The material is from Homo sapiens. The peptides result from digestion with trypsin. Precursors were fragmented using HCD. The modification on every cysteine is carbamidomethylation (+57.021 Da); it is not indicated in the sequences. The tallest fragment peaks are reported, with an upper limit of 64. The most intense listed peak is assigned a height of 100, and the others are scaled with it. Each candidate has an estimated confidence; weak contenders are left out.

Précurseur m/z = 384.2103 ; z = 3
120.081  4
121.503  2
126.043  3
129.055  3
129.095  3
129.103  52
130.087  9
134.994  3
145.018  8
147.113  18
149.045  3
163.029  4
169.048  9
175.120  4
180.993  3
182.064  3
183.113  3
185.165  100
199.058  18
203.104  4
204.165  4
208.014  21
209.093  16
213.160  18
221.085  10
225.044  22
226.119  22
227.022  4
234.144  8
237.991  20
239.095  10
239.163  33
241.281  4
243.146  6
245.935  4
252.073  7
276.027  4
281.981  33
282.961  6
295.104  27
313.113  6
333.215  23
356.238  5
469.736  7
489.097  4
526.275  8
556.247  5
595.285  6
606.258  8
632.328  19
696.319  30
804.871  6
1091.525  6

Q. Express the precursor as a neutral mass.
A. With 1.00728 as the proton mass, (m/z − 1.00728) × 3 = 1149.609 Da.

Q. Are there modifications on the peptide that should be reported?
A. Yes, it has oxidation on M6.

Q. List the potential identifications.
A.
#1 VLNKTM[+15.9949]DVSK (99%)

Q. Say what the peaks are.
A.
* 185.165 = a2
* 129.103 = y1-H2O
* 696.319 = y6
* 333.215 = y3
* 632.328 = y6-CH4SO
* 147.113 = y1
* 213.160 = b2
* 130.087 = y1-NH3
* 234.144 = y2
* 526.275 = y9++
* 469.736 = y8++
* 595.285 = y5

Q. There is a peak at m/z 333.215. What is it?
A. Ion y3 is the peak at m/z 333.215: the last 3 residues (VSK), charge 1+.

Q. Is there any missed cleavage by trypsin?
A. The peptide has 1, after K4.

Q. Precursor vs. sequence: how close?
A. Computed m/z 384.2094, giving +2.4 ppm error.